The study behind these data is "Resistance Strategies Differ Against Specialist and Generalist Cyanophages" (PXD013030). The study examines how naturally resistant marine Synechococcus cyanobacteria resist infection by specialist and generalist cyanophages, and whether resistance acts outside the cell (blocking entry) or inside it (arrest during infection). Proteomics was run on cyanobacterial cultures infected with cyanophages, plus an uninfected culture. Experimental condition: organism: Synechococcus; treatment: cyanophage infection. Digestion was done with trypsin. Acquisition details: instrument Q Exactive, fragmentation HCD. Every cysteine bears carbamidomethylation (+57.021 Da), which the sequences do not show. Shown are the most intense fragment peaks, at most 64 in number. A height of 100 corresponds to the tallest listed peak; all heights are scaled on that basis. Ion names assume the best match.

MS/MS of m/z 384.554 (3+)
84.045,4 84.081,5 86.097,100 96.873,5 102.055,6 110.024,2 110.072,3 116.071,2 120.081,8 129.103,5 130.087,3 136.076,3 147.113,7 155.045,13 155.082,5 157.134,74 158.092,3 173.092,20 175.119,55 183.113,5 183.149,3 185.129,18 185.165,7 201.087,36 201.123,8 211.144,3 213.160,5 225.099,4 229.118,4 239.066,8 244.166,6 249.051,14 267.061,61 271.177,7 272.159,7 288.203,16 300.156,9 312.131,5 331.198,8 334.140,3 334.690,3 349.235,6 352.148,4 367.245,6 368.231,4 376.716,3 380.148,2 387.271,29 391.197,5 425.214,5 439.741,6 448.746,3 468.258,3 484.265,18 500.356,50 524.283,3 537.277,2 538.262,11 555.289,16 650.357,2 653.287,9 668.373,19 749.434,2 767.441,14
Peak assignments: 84.045 = Imm-E-H2O; 84.081 = Imm-K-NH3; 86.097 = Imm-L/I; 102.055 = Imm-E; 110.072 = Imm-H; 129.103 = y1-H2O; 130.087 = y1-NH3; 147.113 = y1; 157.134 = a2; 173.092 = int. AE-CO; 183.113 = int. LS-H2O; 185.129 = b2; 185.165 = int. VL-CO; 201.087 = int. AE; 201.123 = int. LS; 213.160 = int. VL; 225.099 = int. SH; 229.118 = int. EV; 244.166 = y2; 300.156 = int. AEV; 312.131 = int. SHS; 331.198 = y3; 334.690 = y6 2+; 425.214 = int. LSHS; 439.741 = y8-H2O 2+; 448.746 = y8 2+; 468.258 = y4; 484.265 = y9 2+; 537.277 = y5-H2O; 538.262 = y5-NH3; 555.289 = y5; 650.357 = y6-H2O; 668.373 = y6; 749.434 = y7-H2O; 767.441 = y7
Ranked matches:
1) AIAEVLSHSPK	almost certain
PTMs: none | Backbone bonds with an ion: 9 of 10 | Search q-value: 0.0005 | Cleavage: one end was not made by the enzyme